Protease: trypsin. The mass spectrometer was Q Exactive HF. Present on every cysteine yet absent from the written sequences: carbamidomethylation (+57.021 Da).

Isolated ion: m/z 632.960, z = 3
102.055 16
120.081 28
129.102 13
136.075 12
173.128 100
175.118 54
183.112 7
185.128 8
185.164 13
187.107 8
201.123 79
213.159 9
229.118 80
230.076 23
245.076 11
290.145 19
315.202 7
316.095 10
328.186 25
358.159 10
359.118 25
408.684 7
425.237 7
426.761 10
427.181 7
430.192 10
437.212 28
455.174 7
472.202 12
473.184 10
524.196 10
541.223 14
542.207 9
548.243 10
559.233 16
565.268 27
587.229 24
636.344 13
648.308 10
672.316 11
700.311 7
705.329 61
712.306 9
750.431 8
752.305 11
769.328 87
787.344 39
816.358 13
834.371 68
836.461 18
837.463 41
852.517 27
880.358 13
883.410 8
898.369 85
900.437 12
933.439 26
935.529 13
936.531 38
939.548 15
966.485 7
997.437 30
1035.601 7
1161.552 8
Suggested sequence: no peptide assigned
Neutral mass: 1895.858 Da